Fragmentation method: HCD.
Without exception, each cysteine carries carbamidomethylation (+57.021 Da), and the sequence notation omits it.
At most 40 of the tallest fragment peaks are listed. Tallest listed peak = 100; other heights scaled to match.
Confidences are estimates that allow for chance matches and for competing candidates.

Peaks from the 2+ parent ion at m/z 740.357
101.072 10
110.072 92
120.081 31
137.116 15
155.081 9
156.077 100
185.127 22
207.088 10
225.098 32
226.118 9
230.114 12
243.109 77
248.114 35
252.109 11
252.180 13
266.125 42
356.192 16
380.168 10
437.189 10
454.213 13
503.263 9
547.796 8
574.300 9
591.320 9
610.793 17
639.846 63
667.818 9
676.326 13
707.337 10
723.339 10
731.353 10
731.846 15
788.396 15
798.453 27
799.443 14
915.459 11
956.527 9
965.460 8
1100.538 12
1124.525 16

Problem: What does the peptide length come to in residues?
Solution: It contains 15 residues.

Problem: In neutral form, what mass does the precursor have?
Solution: That works out to 1478.699 Da: (m/z − 1.00728) × 2.

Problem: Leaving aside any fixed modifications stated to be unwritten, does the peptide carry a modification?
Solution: None to report.

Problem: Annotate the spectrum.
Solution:
- 156.08: y1
- 243.11: y2
- 356.19: y3
- 503.26: y4
- 574.30: y5
- 915.46: y9
- 1100.54: y11
- 676.33: y13++
- 266.13: b3
- 380.17: b4
- 437.19: b5
- 1124.53: b12
- 225.10: y2-H2O
- 667.82: y13-NH3++
- 248.11: b3-H2O
- 610.79: b13-NH3++
- 101.07: a2
- 731.35: p-H2O++
- 731.85: p-NH3++
- 252.11: int(HN)
- 110.07: Imm-H
- 120.08: Imm-F

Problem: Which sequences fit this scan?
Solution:
1) GAHNGQGLGNAFLSH [99%]